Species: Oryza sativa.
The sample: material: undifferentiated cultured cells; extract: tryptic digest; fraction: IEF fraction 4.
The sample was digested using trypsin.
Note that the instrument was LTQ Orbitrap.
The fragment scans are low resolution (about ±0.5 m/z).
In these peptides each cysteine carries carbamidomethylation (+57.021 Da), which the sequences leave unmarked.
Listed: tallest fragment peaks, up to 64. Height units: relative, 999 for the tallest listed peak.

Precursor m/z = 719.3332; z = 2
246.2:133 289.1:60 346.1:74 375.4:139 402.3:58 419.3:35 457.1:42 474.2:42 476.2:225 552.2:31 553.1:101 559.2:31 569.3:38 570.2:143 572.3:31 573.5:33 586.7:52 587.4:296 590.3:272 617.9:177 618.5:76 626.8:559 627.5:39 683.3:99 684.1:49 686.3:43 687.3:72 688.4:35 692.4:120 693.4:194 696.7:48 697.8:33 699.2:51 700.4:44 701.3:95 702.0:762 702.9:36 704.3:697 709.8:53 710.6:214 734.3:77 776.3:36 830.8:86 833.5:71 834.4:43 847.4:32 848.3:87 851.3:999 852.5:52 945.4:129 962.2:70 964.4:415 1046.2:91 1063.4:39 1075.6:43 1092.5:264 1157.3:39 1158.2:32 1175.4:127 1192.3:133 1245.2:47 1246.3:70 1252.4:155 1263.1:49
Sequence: GQCQLFNNTEAR
Probability correct: 0.99
Modifications: only the fixed ones; Formula: C58H92N20O21S; Calculated monoisotopic mass: 1436.6467 Da; Precursor error: +3.6 ppm; Intensity explained: 68%; Backbone bonds with an ion: 9 of 11; Protein match: Homoserine dehydrogenase (Os11g0128800, A0A8J8Y5E0); Protein positions: 88-99; Organism: Oryza sativa
Assignments: 246.2 -> y2 | 346.1 -> b3 | 375.4 -> y3 | 457.1 -> b4-NH3 | 474.2 -> b4 | 476.2 -> y4 | 559.2 -> a5 | 569.3 -> b5-H2O | 570.2 -> b5-NH3 | 572.3 -> y5-H2O | 587.4 -> b5 | 590.3 -> y5 | 617.9 -> y10-H2O^2+ | 626.8 -> y10^2+ | 686.3 -> y6-H2O | 687.3 -> y6-NH3 | 688.4 -> y6-NH3 13C | 704.3 -> y6 | 710.6 -> p-H2O^2+ | 734.3 -> b6 | 833.5 -> y7-H2O | 848.3 -> b7 | 851.3 -> y7 | 945.4 -> b8-NH3 | 964.4 -> y8 | 1063.4 -> b9 | 1075.6 -> y9-NH3 | 1092.5 -> y9 | 1175.4 -> b10-NH3 | 1192.3 -> b10 | 1252.4 -> y10